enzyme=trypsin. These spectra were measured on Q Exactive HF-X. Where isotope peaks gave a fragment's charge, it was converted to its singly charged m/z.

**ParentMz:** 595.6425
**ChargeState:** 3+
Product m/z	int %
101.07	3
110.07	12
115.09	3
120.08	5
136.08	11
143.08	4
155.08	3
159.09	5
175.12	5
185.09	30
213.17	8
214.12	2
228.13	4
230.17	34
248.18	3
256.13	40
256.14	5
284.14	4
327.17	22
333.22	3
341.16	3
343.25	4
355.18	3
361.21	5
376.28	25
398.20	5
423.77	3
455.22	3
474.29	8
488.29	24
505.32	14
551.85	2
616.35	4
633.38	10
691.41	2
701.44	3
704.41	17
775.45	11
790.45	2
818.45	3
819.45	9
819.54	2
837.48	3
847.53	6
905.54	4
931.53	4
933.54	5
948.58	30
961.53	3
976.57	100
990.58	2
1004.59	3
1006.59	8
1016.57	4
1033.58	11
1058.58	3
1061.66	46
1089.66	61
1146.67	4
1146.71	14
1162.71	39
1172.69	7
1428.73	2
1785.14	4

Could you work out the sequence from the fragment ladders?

For the precursor at m/z 595.6425 in charge state 3+, the neutral mass is 1783.906 Da.

We read the y series from the C-terminus, starting from water plus a proton (19.018):
y1 376.28: +357.26 = K(+229.16)
y2 505.32: +129.04 = E
y3 633.38: +128.06 = Q
y4 704.41: +71.03 = A
y5 775.45: +71.04 = A
y6 961.53: +186.08 = W
y7 1058.58: +97.05 = P
The whole peptide (MH+) lies 726.33 above the last y ion, matching a gap, left open

From the N-terminus, the b series, with one proton (1.007) as its origin:
b2 185.09: +184.08 = a gap that may be P + S (this step gives no order)
b3 256.13: +71.04 = A
b4 327.17: +71.04 = A
b5 398.20: +71.03 = A
b6 455.22: +57.02 = G

Between the cleavages of b 455.22 and y 1058.58, by the precursor mass: 272.12 = a gap, left open

These steps get as far as (184.08 Da)AAAG(272.12 Da)PWAAQEK(+229.16), leaving the gaps open.

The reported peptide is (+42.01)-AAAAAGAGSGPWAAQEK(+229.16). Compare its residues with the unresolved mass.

184.08 = (+42.01)-AA (calculated 184.085)
272.12 = AGSG (calculated 272.112)
The whole peptide comes to 1783.906 Da, against 1783.906 measured.

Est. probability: 99%
Annotated peaks: 376.28 y1 | 505.32 y2 | 633.38 y3 | 704.41 y4 | 775.45 y5 | 961.53 y6 | 1058.58 y7 | 185.09 b2 | 256.13 b3 | 327.17 b4 | 398.20 b5 | 455.22 b6 | 488.29 y2-NH3 | 616.35 y3-NH3 | 228.13 a3 | 214.12 internal AAA | 341.16 internal GPW | 355.18 internal PWA | 101.07 Imm-Q | 159.09 Imm-W | 230.17 intact tag